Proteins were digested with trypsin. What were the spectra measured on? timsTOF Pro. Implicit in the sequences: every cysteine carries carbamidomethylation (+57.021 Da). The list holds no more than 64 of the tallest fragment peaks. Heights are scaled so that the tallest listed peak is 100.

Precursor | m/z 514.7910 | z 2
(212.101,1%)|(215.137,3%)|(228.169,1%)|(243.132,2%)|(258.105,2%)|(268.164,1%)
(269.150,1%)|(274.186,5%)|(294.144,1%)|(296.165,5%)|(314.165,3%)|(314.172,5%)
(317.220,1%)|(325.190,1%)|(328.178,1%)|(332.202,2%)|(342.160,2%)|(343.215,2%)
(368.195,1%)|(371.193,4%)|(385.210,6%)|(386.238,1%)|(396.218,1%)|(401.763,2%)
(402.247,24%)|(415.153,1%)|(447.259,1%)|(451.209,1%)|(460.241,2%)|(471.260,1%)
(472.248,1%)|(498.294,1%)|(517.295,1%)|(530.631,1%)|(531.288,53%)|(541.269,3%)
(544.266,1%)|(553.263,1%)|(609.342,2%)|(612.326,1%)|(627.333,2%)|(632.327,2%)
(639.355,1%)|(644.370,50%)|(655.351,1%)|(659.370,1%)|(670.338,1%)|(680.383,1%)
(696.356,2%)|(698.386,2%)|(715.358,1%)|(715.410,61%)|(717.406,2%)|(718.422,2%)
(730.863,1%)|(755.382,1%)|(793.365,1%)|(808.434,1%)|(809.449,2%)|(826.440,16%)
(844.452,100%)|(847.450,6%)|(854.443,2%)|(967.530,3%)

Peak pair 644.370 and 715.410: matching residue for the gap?
Peak-to-peak difference 71.040; matches alanine (A), residue mass 71.037.

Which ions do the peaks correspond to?
274.186 -> y2+ +VR; 402.247 -> y3+ +Q; 531.288 -> y4+ +E; 644.370 -> y5+ +L; 715.410 -> y6+ +A; 844.452 -> y7+ +E; 314.172 -> b3+ +AIE; 385.210 -> b4+ +A; 498.294 -> b5+ +L; 627.333 -> b6+ +E; 755.382 -> b7+ +Q; 698.386 -> y6-NH3+; 826.440 -> y7-H2O+; 296.165 -> b3-H2O+; 215.137 -> int. IE-CO; 243.132 -> int. IE; 371.193 -> int. LEQ

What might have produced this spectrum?
AIEALEQVR
Confidence in the match: 99%

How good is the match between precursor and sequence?
Error +1.2 ppm vs. calculated m/z 514.7904.

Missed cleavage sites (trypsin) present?
Missed sites: 0.